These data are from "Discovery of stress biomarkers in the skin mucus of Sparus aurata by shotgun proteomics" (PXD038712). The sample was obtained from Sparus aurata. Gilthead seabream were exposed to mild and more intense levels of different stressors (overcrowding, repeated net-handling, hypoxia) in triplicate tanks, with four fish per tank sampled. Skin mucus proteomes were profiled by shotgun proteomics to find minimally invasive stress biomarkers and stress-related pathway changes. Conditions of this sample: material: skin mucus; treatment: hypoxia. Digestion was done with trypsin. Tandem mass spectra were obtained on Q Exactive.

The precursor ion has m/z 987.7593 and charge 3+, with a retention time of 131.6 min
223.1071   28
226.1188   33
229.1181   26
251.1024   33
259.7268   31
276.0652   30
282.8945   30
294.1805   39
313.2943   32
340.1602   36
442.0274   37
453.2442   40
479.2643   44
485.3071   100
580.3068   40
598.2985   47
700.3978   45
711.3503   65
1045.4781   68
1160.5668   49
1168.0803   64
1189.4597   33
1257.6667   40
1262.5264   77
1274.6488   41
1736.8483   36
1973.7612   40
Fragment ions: y12+ = 1262.5264 | y10+ = 1045.4781 | y6+ = 711.3503 | y4+ = 479.2643 | int. PQNL = 453.2442 | y5+ = 580.3068 | y2+ = 294.1805 | int. PQN = 340.1602 | b2+ = 229.1181
Putative peptide: DLSPQNLVDC[Carbamidomethyl]VSENQGC[Carbamidomethyl]GGGYMTNAFK - 90%
PTMs: carbamidomethylation on C10 and carbamidomethylation on C17
Formula: C122H189N35O45S3
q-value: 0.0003
Precursor neutral mass: 2960.256 Da